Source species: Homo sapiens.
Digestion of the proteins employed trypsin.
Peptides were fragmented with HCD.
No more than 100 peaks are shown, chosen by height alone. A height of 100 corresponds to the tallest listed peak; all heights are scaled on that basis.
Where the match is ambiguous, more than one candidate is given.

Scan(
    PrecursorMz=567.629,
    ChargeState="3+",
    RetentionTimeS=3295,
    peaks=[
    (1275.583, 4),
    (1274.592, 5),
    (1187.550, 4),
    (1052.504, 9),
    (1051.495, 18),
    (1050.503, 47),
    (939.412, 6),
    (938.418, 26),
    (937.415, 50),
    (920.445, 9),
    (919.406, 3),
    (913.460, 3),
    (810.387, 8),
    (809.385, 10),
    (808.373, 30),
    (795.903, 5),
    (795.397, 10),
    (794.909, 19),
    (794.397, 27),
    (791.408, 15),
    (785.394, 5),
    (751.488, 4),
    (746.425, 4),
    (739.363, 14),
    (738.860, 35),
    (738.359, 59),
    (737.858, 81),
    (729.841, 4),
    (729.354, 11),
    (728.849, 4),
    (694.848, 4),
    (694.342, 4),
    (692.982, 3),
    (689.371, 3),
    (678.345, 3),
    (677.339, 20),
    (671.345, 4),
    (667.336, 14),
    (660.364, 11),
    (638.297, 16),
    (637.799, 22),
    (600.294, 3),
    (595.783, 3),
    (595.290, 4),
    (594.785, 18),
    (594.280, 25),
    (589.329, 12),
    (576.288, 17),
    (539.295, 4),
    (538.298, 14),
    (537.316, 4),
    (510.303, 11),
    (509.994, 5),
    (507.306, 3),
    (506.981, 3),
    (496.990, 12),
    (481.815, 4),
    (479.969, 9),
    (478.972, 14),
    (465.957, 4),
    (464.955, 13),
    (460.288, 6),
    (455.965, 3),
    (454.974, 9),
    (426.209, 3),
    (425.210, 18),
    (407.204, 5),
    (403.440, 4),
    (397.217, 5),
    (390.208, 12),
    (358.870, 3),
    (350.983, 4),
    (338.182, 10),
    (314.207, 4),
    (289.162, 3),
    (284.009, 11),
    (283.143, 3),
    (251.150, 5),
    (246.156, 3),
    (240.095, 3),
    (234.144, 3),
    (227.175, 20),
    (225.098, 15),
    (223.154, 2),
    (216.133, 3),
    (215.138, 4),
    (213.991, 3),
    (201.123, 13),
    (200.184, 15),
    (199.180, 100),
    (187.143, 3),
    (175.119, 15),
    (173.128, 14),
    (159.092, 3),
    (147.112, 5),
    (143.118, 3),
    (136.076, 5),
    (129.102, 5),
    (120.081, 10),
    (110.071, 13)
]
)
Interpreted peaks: 110.071 is imm H; 159.092 is imm W; 173.128 is internal IS-28; 175.119 is y1; 199.180 is a2; 200.184 is a2 13C; 201.123 is internal IS; 223.154 is internal HL-28; 225.098 is internal SH; 227.175 is b2; 251.150 is internal HL; 289.162 is y2; 314.207 is b3; 338.182 is internal LSH; 390.208 is y3; 425.210 is internal SLSH; 426.209 is internal SLSH 13C; 576.288 is y4; 594.280 is y9(2+); 594.785 is y9(2+) 13C; 595.290 is y9(2+) 13C2; 637.799 is y10(2+); 638.297 is y10(2+) 13C; 677.339 is y5; 678.345 is y5 13C; 694.342 is y11(2+); 694.848 is y11(2+) 13C; 728.849 is y12-18(2+); 737.858 is y12(2+); 738.359 is y12(2+) 13C; 738.860 is y12(2+) 13C2; 739.363 is y12(2+) 13C3; 785.394 is y13-18(2+); 794.397 is y13(2+); 808.373 is y6; 919.406 is y7-18; 937.415 is y7; 938.418 is y7 13C; 1050.503 is y8; 1187.550 is y9; 1274.592 is y10
Likeliest peptide: IISLSHLEMTWTNR (99%)
Mods: none
Monoisotopic mass: 1699.8716 Da
Protein's organism: Homo sapiens
Order taken from the database: none